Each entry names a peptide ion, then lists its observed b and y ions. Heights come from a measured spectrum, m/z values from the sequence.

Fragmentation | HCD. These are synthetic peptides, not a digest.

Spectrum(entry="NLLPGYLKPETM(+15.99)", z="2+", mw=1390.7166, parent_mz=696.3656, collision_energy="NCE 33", peak_list={166.0532: (9, "y1"), 228.1343: (100, "b2"), 267.1009: (14, "y2"), 341.2183: (89, "b3"), 493.1963: (66, "y4"), 526.2601: (40, "y9²⁺"), 582.8021: (6, "y10²⁺"), 621.2913: (20, "y5"), 734.3753: (10, "y6"), 897.4387: (7, "y7"), 954.4601: (14, "y8"), 1051.5128: (73, "y9"), 1164.5969: (3, "y10")})

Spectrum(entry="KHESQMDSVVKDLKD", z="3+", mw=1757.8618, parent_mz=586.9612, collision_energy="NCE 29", peak_list={134.0448: (38, "y1"), 262.1397: (100, "y2"), 266.1612: (25, "b2"), 359.2107: (12, "y6²⁺"), 375.2238: (88, "y3"), 395.2037: (12, "b3"), 428.6845: (38, "b7²⁺"), 452.2609: (38, "y8²⁺"), 472.2005: (38, "b8²⁺"), 490.2508: (38, "y4"), 521.7347: (12, "b9²⁺"), 575.2946: (25, "y10²⁺"), 610.2944: (12, "b5"), 618.3457: (50, "y5"), 682.8400: (25, "y12²⁺"), 692.8299: (88, "b12²⁺"), 717.4141: (62, "y6"), 747.3613: (38, "y13²⁺"), 749.3719: (62, "b13²⁺"), 815.8907: (88, "y14²⁺"), 856.3618: (25, "b7"), 903.5146: (25, "y8"), 1018.5415: (12, "y9"), 1042.4623: (12, "b9")})

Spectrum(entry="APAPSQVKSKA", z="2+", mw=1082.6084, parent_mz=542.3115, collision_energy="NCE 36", peak_list={169.0972: (100, "b2"), 218.1499: (8, "y2"), 240.1343: (26, "b3"), 305.1819: (11, "y3"), 374.2216: (3, "y7²⁺"), 422.7480: (64, "y8²⁺"), 433.2769: (18, "y4"), 458.2665: (9, "y9²⁺"), 497.7876: (5, "b10²⁺"), 506.7929: (25, "y10²⁺"), 532.3453: (12, "y5"), 651.3461: (3, "b7"), 660.4039: (7, "y6"), 747.4359: (24, "y7"), 844.4887: (93, "y8"), 915.5258: (38, "y9"), 1012.5786: (3, "y10")})

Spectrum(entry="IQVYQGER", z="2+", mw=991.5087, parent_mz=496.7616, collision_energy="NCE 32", peak_list={175.1190: (7, "y1"), 242.1499: (39, "b2"), 326.6561: (2, "y5²⁺"), 341.2183: (3, "b3"), 361.1830: (10, "y3"), 489.2416: (10, "y4"), 652.3049: (48, "y5"), 751.3734: (100, "y6"), 879.4319: (18, "y7")})

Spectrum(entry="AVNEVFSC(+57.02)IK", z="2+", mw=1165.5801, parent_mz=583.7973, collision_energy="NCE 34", peak_list={147.1128: (11, "y1"), 171.1128: (37, "b2"), 260.1969: (12, "y2"), 285.1557: (20, "b3"), 414.1983: (17, "b4"), 420.2275: (22, "y3"), 507.2596: (47, "y4"), 513.2667: (1, "b5"), 654.3279: (100, "y5"), 753.3964: (59, "y6"), 882.4390: (23, "y7"), 996.4819: (53, "y8")})

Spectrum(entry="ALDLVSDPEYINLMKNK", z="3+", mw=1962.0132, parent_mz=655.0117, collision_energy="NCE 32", peak_list={147.1128: (4, "y1"), 185.1284: (41, "b2"), 261.1557: (13, "y2"), 300.1554: (71, "b3"), 389.2507: (11, "y3"), 413.2395: (12, "b4"), 512.3079: (4, "b5"), 520.2912: (10, "y4"), 576.8077: (1, "y9²⁺"), 625.3341: (100, "y10²⁺"), 633.3752: (5, "y5"), 682.8476: (13, "y11²⁺"), 714.3668: (1, "b7"), 726.3636: (42, "y12²⁺"), 747.4182: (17, "y6"), 775.8978: (32, "y13²⁺"), 832.4398: (11, "y14²⁺"), 860.5023: (12, "y7"), 889.9533: (23, "y15²⁺"), 1023.5656: (12, "y8"), 1152.6082: (3, "y9"), 1249.6609: (29, "y10"), 1364.6879: (4, "y11"), 1451.7198: (10, "y12")})

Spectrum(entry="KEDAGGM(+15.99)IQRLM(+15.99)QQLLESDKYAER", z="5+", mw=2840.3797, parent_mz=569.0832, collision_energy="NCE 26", peak_list={175.1190: (11, "y1"), 279.6295: (5, "b6²⁺"), 333.6821: (5, "y5²⁺"), 353.1472: (38, "b7²⁺"), 368.1819: (4, "b10³⁺"), 373.1718: (4, "b3"), 375.1987: (5, "y3"), 391.1956: (4, "y6²⁺"), 409.6893: (2, "b8²⁺"), 434.7116: (20, "y7²⁺"), 454.8883: (7, "b12³⁺"), 497.5745: (13, "b13³⁺"), 499.2329: (24, "y8²⁺"), 501.2303: (7, "b5"), 538.2620: (20, "y4"), 540.2607: (20, "b14³⁺"), 551.7691: (13, "b10²⁺"), 555.7749: (100, "y9²⁺"), 558.2518: (75, "b6"), 577.9554: (4, "b15³⁺"), 608.3112: (18, "b11²⁺"), 612.3170: (91, "y10²⁺"), 632.6597: (27, "y15³⁺"), 666.3569: (7, "y5"), 675.3458: (84, "y16³⁺"), 676.3463: (25, "y11²⁺"), 681.8289: (31, "b12²⁺"), 705.2872: (33, "b7"), 713.0405: (84, "y17³⁺"), 740.3755: (11, "y12²⁺"), 745.8582: (16, "b13²⁺"), 781.3839: (5, "y6"), 809.8875: (27, "b14²⁺"), 866.4294: (5, "b15²⁺"), 868.4159: (7, "y7"), 997.4585: (5, "y8")})

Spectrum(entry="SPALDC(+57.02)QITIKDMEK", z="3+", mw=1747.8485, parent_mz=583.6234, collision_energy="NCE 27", peak_list={147.1128: (13, "y1"), 185.0921: (25, "b2"), 256.1292: (25, "b3"), 369.2133: (3, "b4"), 407.1959: (3, "y3"), 432.7284: (3, "y7²⁺"), 489.2704: (3, "y8²⁺"), 522.2228: (3, "y4"), 633.3151: (22, "y10²⁺"), 650.3178: (10, "y5"), 671.8372: (3, "b12²⁺"), 690.8285: (55, "y11²⁺"), 747.3705: (63, "y12²⁺"), 763.4019: (3, "y6"), 772.3294: (10, "b7"), 782.8891: (100, "y13²⁺"), 831.4155: (8, "y14²⁺"), 864.4495: (18, "y7"), 977.5336: (8, "y8")})